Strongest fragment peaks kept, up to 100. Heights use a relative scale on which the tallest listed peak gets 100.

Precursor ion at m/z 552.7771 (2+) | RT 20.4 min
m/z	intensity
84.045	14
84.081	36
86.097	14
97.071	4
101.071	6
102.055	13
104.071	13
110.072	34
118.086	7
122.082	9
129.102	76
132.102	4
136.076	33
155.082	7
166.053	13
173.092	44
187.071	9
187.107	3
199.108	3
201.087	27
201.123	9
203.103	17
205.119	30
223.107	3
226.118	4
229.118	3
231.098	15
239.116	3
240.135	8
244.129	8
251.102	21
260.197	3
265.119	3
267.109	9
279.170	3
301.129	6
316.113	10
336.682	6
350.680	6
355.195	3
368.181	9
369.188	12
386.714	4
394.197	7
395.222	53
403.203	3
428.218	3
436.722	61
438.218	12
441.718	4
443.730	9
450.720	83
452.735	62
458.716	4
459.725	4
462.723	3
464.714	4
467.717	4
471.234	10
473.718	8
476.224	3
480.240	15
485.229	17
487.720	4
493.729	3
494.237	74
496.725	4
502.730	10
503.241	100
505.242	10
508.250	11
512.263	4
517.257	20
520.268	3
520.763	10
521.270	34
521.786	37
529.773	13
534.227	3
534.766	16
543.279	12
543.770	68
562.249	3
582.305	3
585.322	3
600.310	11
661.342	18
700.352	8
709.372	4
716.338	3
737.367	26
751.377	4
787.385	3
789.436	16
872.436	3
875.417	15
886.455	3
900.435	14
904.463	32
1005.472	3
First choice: AEDKRHYSV, firm
Formula: C47H73N15O16
Precursor error: +3.3 ppm
Intensity explained: 56%
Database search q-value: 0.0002
Taxon: Homo sapiens
Order not shown by the fragments: none
Fragment ions: 84.045 imm E-18, 84.081 imm K-17, 102.055 imm E, 110.072 imm H, 118.086 y1, 136.076 imm Y, 173.092 a2, 187.107 y2-18, 201.087 b2, 205.119 y2, 223.107 internal-YS-28, 244.129 internal-DK, 251.102 internal-YS, 301.129 internal-HY, 316.113 b3, 368.181 y3, 369.188 b6^2, 395.222 y6^2, 441.718 b7-18^2, 443.730 y7-18^2, 450.720 b7^2, 452.735 y7^2, 485.229 b8-18^2, 494.237 b8^2, 505.242 y4, 508.250 y8-18^2, 517.257 y8^2, 543.770 precursor-18^2, 582.305 b5-18, 585.322 internal-KRHY, 600.310 b5, 661.342 y5, 709.372 a6, 737.367 b6, 789.436 y6, 872.436 a7, 886.455 y7-18, 900.435 b7, 904.463 y7

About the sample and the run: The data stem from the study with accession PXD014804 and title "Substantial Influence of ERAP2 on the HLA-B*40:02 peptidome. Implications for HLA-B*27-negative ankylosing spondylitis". The sample originates from Homo sapiens. Sample details: strain: HMy2.C1R transfected with HLA-B*40:02; material: B lymphoblastoid cells; extract: HLA class I-bound peptides (W6/32 immunoaffinity, acid elution). Was there a digestion step? No, the peptides were measured without protease treatment. For these measurements the instrument was Q Exactive and fragmentation was done by HCD.